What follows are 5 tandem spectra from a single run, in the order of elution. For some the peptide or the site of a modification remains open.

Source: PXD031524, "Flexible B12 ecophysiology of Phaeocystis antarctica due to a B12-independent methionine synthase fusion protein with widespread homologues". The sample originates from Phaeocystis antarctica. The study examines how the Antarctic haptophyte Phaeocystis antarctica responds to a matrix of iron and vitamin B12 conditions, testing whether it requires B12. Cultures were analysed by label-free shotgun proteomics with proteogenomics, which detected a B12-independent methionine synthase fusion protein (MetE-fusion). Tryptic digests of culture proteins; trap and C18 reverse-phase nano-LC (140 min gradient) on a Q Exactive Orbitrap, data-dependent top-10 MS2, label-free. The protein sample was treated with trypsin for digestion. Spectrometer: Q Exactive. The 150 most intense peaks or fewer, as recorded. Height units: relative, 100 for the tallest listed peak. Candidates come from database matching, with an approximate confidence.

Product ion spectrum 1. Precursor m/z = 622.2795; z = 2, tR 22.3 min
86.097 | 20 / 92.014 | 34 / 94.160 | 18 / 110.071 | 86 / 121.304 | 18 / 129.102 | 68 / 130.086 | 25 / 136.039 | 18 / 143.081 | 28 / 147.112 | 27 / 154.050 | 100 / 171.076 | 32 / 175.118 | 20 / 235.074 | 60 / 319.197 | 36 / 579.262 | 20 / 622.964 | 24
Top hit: SM[+15.9949]M[+15.9949]DTVVEATK - highly likely
Mass error: -2.2 ppm; Precursor neutral mass: 1242.544 Da
Peak identities: y1-18 = 129.102, y1-17 = 130.086, y1 = 147.112, b2-64 = 171.076, b2 = 235.074, y3 = 319.197

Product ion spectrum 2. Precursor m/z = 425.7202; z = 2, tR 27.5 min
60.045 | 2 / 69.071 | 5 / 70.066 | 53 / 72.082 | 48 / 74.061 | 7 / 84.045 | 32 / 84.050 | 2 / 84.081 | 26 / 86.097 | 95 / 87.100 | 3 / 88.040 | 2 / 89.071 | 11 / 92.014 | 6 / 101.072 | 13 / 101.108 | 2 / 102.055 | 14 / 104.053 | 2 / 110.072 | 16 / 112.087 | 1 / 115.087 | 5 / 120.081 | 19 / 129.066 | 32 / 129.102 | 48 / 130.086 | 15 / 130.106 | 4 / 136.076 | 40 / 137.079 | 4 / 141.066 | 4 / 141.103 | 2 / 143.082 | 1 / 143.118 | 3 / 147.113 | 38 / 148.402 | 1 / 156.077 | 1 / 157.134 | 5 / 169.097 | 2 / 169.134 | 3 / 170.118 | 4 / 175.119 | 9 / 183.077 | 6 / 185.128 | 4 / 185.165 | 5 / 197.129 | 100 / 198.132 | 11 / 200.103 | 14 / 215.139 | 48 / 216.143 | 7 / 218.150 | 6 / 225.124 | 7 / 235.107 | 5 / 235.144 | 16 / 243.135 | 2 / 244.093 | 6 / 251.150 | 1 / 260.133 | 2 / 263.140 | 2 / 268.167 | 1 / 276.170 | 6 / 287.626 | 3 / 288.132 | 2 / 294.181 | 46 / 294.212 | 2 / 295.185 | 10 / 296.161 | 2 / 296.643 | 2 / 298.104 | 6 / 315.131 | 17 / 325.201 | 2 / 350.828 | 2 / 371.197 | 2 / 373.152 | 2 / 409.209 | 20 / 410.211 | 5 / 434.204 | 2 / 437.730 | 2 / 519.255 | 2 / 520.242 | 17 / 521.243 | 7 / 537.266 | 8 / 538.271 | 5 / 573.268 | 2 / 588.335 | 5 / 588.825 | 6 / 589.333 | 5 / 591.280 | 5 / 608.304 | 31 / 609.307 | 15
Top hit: EIAQDFK - highly likely
Mass error: +3.1 ppm; Precursor neutral mass: 849.426 Da
Peak identities: Imm-E-18 = 84.045, Imm-K-17 = 84.081, Imm-L/I = 86.097, Imm-L/I+i = 87.100, Imm-D = 88.040, Imm-Q = 101.072, Imm-K = 101.108, a1 = 102.055, Imm-F = 120.081, y1-18 = 129.102, y1-17 = 130.086, y1-18+i = 130.106, y1 = 147.113, a2 = 215.139, a2+i = 216.143, b2-18 = 225.124, b2 = 243.135, y4-18^2 = 260.133, y2-18 = 276.170, y2 = 294.181, y2+i = 295.185, b3-18 = 296.161, internal AQD = 315.131, y3 = 409.209, y3+i = 410.211, y4-18 = 519.255, y4-17 = 520.242, y4-17+i = 521.243, y4 = 537.266, y4+i = 538.271, y5-17 = 591.280, y5 = 608.304, y5+i = 609.307

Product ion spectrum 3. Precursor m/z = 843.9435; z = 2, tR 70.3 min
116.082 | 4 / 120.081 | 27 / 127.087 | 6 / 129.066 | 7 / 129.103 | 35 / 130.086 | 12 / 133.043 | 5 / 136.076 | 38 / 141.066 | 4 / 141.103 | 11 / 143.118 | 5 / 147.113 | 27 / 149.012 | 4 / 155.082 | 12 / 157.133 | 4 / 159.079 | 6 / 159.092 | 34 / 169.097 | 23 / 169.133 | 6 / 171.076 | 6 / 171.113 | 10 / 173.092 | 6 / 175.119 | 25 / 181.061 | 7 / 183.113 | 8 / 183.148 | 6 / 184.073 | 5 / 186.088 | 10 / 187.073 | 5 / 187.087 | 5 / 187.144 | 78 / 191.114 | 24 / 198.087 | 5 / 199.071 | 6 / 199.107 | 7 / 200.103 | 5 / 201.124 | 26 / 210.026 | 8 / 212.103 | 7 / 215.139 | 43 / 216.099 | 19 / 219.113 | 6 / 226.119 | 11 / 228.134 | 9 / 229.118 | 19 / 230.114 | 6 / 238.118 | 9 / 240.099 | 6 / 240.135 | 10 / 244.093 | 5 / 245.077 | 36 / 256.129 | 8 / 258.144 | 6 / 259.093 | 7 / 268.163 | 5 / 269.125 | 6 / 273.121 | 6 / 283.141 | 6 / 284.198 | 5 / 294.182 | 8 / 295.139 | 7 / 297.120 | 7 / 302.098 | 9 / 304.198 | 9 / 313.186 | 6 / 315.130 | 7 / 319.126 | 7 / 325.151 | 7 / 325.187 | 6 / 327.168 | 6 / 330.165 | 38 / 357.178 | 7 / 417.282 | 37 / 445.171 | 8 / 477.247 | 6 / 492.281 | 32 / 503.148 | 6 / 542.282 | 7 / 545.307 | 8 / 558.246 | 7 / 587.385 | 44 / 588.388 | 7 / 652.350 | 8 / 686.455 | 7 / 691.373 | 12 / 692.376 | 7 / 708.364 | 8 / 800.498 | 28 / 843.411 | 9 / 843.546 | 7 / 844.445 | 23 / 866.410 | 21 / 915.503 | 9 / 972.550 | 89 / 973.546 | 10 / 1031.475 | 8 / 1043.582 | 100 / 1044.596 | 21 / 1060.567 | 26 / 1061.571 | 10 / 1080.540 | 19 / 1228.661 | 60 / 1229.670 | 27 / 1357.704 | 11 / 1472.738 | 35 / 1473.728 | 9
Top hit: no peptide assigned
Precursor neutral mass: 1685.872 Da

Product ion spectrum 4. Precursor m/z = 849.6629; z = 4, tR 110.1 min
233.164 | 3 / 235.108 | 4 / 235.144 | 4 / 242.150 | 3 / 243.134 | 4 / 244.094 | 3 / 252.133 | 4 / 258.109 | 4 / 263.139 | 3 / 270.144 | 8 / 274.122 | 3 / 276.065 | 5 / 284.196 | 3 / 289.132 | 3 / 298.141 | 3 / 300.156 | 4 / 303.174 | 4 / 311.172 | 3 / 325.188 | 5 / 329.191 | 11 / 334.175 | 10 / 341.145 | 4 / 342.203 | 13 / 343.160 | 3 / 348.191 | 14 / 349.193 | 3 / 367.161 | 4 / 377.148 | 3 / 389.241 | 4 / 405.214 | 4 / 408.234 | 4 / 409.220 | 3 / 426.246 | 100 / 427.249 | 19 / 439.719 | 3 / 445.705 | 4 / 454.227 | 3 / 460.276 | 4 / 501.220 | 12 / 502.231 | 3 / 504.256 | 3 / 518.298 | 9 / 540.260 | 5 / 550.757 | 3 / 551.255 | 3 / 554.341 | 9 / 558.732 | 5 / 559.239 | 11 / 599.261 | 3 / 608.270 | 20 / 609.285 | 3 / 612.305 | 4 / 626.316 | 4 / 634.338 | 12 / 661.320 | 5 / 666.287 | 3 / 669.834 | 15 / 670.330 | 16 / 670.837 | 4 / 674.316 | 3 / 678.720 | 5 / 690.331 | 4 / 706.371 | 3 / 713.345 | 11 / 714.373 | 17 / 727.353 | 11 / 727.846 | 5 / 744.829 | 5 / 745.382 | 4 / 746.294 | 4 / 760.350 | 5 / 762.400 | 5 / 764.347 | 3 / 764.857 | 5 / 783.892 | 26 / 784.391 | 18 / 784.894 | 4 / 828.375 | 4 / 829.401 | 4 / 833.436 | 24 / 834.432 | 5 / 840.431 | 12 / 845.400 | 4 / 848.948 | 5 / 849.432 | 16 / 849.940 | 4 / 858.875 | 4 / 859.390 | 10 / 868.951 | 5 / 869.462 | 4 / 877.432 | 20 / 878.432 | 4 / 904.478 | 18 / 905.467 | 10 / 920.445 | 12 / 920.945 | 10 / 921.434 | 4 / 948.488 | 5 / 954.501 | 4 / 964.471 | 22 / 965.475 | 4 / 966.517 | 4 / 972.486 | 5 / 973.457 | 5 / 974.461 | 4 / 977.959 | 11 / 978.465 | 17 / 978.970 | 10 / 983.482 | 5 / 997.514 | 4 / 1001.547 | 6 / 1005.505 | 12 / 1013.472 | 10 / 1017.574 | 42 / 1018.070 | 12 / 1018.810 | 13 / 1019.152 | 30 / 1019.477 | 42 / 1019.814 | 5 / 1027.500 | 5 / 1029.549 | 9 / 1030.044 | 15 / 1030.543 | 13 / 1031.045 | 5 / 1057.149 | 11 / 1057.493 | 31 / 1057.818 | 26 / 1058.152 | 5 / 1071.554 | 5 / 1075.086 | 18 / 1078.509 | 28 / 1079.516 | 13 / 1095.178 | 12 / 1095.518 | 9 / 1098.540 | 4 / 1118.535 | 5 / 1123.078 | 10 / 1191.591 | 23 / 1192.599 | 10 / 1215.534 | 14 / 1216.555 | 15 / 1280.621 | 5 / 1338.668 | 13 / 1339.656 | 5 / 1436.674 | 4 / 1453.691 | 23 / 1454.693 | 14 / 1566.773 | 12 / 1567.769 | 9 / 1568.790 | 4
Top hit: no confident match
Precursor neutral mass: 3394.622 Da

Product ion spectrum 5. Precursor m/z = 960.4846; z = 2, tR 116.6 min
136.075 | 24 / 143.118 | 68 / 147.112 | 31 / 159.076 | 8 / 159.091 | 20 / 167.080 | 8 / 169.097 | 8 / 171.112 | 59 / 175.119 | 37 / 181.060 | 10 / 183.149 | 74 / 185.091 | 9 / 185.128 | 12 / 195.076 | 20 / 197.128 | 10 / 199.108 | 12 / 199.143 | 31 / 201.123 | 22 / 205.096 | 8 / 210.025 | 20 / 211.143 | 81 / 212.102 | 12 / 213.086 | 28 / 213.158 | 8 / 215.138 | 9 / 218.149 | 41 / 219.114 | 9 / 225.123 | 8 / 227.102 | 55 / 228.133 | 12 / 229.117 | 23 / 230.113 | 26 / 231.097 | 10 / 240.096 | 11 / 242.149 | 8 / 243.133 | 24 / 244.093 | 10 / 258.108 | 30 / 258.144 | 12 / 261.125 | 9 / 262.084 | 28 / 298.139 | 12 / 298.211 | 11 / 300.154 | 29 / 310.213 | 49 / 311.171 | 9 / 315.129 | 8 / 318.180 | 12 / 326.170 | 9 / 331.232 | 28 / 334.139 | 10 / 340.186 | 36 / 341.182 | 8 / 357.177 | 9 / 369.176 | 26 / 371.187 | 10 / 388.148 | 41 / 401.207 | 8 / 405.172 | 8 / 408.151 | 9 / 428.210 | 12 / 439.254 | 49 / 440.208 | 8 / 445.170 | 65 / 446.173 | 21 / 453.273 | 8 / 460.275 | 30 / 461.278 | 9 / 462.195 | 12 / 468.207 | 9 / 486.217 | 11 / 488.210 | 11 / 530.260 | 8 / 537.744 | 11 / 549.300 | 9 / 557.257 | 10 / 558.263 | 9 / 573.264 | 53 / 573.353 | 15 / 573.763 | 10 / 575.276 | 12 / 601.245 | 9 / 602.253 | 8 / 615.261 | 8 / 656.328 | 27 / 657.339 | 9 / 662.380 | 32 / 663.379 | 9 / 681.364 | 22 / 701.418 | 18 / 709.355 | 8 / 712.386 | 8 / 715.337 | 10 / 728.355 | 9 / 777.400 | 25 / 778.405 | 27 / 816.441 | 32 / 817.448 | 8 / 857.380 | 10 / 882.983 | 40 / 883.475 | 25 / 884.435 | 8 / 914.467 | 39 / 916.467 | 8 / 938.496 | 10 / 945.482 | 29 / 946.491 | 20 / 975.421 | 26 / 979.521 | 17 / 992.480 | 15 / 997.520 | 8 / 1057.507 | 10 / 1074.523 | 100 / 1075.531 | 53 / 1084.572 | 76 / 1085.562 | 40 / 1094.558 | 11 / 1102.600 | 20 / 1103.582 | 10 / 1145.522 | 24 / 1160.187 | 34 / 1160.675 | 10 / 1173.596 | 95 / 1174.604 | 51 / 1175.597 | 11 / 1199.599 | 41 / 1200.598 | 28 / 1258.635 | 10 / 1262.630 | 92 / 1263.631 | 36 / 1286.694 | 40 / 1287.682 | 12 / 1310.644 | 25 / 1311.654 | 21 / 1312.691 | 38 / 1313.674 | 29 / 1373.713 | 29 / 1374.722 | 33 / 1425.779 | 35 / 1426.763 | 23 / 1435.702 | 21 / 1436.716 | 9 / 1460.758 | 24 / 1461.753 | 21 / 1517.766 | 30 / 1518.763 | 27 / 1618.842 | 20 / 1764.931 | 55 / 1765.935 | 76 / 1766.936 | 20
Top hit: unknown
Precursor neutral mass: 1918.955 Da
Several fragments fit a peptide of similar m/z: GLETGSSLVEEDQLELAK, 2+, precursor 959.48. Ions: y1 = 147.112, b2 = 171.112, y2 = 218.149, b3 = 300.154, y3 = 331.232, y4 = 460.275, y6 = 701.418, y7 = 816.441, y10 = 1173.596, y12 = 1373.713, y13 = 1460.758, y14 = 1517.766